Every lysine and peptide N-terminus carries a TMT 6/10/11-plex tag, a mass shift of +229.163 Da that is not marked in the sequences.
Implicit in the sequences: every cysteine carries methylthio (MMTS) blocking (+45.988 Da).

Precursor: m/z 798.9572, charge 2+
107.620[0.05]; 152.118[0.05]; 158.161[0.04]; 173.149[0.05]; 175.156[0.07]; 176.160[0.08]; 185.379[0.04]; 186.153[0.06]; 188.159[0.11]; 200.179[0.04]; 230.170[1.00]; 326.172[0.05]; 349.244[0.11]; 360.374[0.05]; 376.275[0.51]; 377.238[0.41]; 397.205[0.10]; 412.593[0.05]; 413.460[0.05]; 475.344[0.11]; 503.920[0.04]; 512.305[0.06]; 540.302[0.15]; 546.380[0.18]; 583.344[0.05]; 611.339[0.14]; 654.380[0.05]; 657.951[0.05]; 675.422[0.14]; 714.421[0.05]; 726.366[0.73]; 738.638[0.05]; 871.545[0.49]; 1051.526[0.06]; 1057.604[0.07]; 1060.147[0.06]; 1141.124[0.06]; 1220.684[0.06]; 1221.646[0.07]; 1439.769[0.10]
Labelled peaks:
| m/z | ion |
|---|---|
| 376.275 | y1 |
| 475.344 | y2 |
| 546.380 | y3 |
| 675.422 | y4 |
| 871.545 | y6 |
| 1057.604 | y8 |
| 377.238 | b1 |
| 540.302 | b2 |
| 611.339 | b3 |
| 726.366 | b4 |
| 1051.526 | b7 |
| 349.244 | a1 |
| 512.305 | a2 |
| 583.344 | a3 |
| 326.172 | internal PVE |
| 397.205 | internal PVEA |
| 230.170 | cleaved tag |
Possible sequences:
- FYADPVEAVK - confident
PTMs: only the fixed ones
Formula: C70[13C]8H119N13[15N]2O20
Calculated mass: 1595.8965 Da
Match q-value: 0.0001
Source protein: Succinyl-CoA:3-ketoacid-coenzyme A transferase (OXCT1, A0A5F9D0E7)
Position in protein: 42-51
Observed mass: 1595.900 Da

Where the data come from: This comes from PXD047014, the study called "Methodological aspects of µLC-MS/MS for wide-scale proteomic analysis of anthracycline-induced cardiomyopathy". Species: Oryctolagus cuniculus. Conditions of this sample: strain: New Zealand White; material: left ventricular myocardium; tmt channels: daunorubicin-treated and saline control, 3 animals each. The proteins were cleaved with trypsin. Acquisition details: instrument Q Exactive, fragmentation HCD.